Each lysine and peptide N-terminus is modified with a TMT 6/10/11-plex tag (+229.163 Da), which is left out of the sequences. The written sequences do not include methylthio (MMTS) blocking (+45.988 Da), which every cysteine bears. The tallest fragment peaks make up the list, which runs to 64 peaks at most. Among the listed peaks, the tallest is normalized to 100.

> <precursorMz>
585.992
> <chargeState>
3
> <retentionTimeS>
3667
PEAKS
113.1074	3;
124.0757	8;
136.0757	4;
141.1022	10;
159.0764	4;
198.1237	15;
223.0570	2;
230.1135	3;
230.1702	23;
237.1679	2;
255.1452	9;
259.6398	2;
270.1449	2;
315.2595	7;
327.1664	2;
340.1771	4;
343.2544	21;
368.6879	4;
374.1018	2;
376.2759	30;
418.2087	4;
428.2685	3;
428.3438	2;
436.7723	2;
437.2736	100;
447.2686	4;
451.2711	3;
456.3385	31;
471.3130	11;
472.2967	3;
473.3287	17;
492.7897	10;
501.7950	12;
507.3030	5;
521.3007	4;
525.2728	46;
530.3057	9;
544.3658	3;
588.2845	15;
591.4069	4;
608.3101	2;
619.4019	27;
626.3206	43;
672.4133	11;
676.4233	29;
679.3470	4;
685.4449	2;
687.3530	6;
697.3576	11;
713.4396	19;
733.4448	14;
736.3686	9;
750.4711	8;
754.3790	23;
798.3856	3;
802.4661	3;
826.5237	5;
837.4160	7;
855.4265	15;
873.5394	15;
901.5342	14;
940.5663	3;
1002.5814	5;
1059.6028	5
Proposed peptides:
1. IIYGGS(-h2o)VTGATCK (fairly confident, 90%)
Explained intensity: 57% | Protein match: Triosephosphate isomerase (Tpi1, P17751) | Stretches of unproven order: none
Labelled peaks: 136.08: Imm-Y, 159.08: internal TG, 230.11: internal TGA, 230.17: whole tag, 270.14: internal S(-h2o)VT, 315.26: a1, 327.17: internal GS(-h2o)VT, 340.18: y4-H2O^2+, 343.25: b1, 368.69: y5-H2O^2+, 376.28: y1, 428.34: a2, 456.34: b2, 525.27: y2, 591.41: a3, 608.31: y3-H2O, 619.40: b3, 626.32: y3, 676.42: b4, 679.35: y4-H2O, 697.36: y4, 733.44: b5, 736.37: y5-H2O, 754.38: y5, 802.47: b6, 837.42: y6-H2O, 855.43: y6, 873.54: a7, 901.53: b7, 1002.58: b8, 1059.60: b9

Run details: The sample material stems from Mus musculus. Experimental condition: strain: C57BL/6J; material: quadriceps muscle; extract: TiO2 phosphopeptide enrichment (acetyl-lysine flow-through); sex: male; mixed groups: young, aged, aged + Corylin, pooled reference. The digesting enzyme was trypsin. Instrument: Orbitrap Fusion Lumos.